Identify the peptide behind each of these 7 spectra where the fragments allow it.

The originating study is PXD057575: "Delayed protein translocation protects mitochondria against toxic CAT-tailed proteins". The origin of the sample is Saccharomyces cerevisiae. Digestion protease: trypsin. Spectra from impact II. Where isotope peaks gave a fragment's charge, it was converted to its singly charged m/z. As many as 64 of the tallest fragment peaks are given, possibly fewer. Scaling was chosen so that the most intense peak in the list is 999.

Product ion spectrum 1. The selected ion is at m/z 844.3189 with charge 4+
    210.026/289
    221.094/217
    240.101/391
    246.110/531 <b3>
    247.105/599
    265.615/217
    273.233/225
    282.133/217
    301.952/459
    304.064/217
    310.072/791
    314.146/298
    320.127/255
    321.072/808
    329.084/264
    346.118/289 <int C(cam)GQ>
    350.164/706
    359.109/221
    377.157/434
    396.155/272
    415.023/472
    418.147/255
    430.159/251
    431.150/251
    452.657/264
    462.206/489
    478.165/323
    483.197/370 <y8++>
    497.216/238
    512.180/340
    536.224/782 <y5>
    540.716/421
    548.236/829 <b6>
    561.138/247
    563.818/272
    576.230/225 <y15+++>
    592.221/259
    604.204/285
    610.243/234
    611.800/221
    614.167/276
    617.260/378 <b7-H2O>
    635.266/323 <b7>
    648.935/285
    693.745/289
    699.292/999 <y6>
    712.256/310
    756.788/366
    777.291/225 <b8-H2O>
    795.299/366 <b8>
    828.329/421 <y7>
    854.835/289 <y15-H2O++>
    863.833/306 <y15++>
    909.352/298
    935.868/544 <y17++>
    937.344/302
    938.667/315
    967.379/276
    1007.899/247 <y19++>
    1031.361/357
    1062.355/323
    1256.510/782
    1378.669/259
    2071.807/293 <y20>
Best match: TGSSQSSC(cam)C(cam)GQYGSGGSQSC(cam)SNGQHEYGSC(cam)GR
Match probability: 90%
Mods: carbamidomethylation on C8, carbamidomethylation on C9, carbamidomethylation on C20 and carbamidomethylation on C30

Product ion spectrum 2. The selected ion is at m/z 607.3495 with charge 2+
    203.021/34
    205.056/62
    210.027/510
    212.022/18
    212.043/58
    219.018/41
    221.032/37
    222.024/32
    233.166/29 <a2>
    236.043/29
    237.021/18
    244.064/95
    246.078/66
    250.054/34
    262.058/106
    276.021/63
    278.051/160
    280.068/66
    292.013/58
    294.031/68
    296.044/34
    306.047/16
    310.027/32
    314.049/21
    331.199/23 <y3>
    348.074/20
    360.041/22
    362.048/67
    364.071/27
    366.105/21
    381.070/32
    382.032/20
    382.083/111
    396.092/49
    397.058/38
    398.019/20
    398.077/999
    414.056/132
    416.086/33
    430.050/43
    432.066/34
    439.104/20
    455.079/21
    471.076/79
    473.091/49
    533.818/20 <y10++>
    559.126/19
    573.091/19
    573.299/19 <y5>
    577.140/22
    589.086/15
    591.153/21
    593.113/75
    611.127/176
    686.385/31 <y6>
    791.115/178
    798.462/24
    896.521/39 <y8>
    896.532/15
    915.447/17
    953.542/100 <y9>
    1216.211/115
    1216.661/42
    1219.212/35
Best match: FLGPIIQNPSK
Match probability: 90%
Mods: none

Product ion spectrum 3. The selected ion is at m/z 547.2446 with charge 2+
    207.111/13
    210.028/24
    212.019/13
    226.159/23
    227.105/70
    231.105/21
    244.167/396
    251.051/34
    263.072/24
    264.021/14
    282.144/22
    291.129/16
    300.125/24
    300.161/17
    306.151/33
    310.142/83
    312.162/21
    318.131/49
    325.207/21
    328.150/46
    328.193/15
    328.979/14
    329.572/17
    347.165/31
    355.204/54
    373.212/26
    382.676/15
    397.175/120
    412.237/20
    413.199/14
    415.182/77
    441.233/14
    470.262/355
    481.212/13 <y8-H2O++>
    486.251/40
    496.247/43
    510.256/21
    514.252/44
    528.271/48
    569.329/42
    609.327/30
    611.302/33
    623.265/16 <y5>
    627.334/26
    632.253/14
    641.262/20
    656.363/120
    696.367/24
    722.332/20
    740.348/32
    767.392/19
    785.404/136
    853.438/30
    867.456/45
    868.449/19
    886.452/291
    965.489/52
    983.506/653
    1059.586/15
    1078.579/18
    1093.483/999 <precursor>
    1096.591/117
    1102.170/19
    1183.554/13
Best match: NDLQEMESK
Match probability: 60%
Alternative assignments: another sequence or form 40%

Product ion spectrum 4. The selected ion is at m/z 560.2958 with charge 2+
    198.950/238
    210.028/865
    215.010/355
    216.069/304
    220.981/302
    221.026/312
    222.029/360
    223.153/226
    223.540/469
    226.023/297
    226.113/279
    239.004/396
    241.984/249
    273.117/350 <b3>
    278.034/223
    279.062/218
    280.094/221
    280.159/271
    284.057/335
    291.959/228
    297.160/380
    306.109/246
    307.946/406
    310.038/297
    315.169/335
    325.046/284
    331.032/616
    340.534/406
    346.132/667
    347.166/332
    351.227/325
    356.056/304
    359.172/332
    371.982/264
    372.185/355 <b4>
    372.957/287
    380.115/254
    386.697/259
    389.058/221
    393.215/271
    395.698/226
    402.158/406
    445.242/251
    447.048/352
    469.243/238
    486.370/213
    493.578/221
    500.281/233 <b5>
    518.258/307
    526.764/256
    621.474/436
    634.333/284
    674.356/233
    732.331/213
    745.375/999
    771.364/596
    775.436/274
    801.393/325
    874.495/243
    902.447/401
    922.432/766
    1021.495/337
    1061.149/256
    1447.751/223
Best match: NGTVKC(cam)VVDK
Match probability: 90%
Mods: carbamidomethylation on C6

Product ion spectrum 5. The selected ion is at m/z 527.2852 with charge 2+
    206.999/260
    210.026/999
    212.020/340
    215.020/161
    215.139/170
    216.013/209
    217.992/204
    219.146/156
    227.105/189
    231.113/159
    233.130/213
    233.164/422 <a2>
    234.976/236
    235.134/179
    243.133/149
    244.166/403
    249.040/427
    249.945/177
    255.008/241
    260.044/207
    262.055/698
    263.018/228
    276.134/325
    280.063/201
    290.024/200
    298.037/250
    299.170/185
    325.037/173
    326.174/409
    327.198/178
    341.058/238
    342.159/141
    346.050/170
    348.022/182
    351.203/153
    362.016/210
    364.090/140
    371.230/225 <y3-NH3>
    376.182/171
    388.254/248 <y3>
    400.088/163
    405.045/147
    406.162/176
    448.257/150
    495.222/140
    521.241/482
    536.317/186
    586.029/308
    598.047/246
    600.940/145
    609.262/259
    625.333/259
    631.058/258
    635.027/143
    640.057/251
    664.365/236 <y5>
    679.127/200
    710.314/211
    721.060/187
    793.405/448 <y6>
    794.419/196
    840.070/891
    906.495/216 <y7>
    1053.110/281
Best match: FLEEFQLK
Match probability: 85%
Alternative assignments: FIEEFQIK 5%
Leucine and isoleucine cannot be told apart here.
Mods: none

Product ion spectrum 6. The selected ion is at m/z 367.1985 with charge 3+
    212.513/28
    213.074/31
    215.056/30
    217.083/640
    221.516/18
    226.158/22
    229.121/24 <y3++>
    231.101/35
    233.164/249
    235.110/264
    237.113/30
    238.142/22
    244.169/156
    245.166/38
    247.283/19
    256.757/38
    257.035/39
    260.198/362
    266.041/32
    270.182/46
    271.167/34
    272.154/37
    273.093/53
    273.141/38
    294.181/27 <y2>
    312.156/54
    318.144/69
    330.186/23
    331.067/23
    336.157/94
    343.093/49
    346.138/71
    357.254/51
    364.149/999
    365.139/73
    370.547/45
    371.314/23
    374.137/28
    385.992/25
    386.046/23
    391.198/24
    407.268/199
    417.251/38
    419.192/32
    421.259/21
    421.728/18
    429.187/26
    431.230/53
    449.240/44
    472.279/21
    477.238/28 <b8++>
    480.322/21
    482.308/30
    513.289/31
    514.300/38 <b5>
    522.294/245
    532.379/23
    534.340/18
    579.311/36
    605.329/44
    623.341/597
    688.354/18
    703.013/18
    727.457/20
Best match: TGKVQEYFK
Match probability: 90%
Mods: none

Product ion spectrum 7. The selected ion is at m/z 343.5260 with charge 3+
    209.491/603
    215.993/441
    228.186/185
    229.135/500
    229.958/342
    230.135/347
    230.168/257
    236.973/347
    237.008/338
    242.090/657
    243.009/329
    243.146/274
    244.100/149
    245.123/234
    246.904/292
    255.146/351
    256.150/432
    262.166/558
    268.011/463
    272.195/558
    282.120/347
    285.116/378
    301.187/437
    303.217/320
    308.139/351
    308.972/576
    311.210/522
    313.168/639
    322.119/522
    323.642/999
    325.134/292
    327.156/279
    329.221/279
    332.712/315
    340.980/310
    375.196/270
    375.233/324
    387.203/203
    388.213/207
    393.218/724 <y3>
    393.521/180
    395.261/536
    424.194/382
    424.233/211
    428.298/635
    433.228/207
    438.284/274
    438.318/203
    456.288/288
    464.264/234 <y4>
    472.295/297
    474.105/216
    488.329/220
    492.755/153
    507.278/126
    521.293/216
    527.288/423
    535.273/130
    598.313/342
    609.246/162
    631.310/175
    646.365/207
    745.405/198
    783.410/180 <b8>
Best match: IGHSGLAFAR
Match probability: 90%
Mods: none